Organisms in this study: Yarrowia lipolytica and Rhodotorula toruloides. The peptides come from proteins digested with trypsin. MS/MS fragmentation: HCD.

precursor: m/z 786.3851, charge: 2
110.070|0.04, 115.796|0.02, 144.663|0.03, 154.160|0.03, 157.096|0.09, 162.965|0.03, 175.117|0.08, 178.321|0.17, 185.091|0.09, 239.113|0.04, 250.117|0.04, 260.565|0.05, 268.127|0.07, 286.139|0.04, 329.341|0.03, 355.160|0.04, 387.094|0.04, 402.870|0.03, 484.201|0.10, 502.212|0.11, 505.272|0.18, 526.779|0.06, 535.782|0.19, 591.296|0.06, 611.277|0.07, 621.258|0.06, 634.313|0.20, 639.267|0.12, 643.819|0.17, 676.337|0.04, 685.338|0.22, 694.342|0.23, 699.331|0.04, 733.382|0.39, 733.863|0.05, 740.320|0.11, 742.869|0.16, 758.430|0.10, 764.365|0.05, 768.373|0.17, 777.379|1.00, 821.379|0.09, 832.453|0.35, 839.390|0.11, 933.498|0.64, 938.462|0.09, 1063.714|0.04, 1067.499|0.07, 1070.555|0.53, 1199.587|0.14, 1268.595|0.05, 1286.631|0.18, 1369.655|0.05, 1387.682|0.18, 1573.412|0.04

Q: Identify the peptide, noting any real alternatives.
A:
  SPTSEHTVVESSGVR, almost certain

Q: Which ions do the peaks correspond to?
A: 110.070 -> imm H; 157.096 -> a2; 175.117 -> y1; 185.091 -> b2; 239.113 -> internal-HT; 268.127 -> b3-H2O; 286.139 -> b3; 355.160 -> b4-H2O; 484.201 -> b5-H2O; 502.212 -> b5; 505.272 -> y5; 526.779 -> y10-H2O^2; 535.782 -> y10^2; 591.296 -> y11-H2O^2; 611.277 -> a6; 621.258 -> b6-H2O; 634.313 -> y6; 639.267 -> b6; 643.819 -> y12^2; 685.338 -> y13-H2O^2; 694.342 -> y13^2; 699.331 -> b14^2; 733.382 -> y7; 733.863 -> y14-H2O^2; 740.320 -> b7; 742.869 -> y14^2; 777.379 -> prec-H2O^2; 821.379 -> b8-H2O; 832.453 -> y8; 839.390 -> b8; 933.498 -> y9; 938.462 -> b9; 1067.499 -> b10; 1070.555 -> y10; 1286.631 -> y12; 1369.655 -> y13-H2O; 1387.682 -> y13

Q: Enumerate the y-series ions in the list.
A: y1, y5, y6, y7, y8, y9, y10, y12, y13 and y14.

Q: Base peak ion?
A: The signal at m/z 777.379 corresponds to prec-H2O^2, namely the whole peptide after loss of water.